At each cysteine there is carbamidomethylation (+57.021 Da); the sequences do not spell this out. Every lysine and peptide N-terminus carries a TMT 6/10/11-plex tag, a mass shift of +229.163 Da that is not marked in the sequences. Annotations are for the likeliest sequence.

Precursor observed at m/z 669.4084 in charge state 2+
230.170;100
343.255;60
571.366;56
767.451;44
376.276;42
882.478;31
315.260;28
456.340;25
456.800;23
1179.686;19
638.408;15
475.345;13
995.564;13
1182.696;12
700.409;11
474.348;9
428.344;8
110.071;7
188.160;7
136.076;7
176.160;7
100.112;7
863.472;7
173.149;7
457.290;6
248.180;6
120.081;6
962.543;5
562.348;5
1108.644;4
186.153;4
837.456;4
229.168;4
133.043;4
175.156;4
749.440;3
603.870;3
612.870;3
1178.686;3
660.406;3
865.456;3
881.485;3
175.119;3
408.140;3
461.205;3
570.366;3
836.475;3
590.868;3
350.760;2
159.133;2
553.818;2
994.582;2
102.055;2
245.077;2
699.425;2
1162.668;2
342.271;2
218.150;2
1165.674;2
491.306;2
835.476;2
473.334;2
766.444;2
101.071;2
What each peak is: [(376.276, "y_1 +K"), (475.345, "y_2 +V"), (638.408, "y_3 +Y"), (767.451, "y_4 +E"), (882.478, "y_5 +N(+0.98)"), (995.564, "y_6 +I"), (343.255, "b_1 +L"), (456.340, "b_2 +I"), (571.366, "b_3 +N(+0.98)"), (700.409, "b_4 +E"), (863.472, "b_5 +Y"), (962.543, "b_6 +V"), (749.440, "y_4-H2O"), (865.456, "y_5-NH3"), (315.260, "a_1"), (428.344, "a_2"), (835.476, "a_5"), (660.406, "p-H2O^2+"), (245.077, "internal-N(+0.98)E"), (408.140, "internal-N(+0.98)EY"), (102.055, "imm E"), (136.076, "imm Y"), (230.170, "cleaved tag")]
Peptide call: LIN(+0.98)EYVK, 0.99
PTMs: deamidation on N3
Elemental formula: C57[13C]8H106N10[15N]2O17
Share of listed intensity explained: 71%
Bonds covered: 6 of 6
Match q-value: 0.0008
Precursor neutral mass: 1336.802 Da
Order not fixed by the main ion series: none

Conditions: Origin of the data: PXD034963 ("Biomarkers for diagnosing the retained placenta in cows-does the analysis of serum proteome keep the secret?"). Derived from Bos taurus. Sample details: material: serum; time: 12-24 h after calving; mixed groups: retained placenta and physiologic puerperium samples plus pooled internal standard. Digestion protease: trypsin. Spectra from Q Exactive.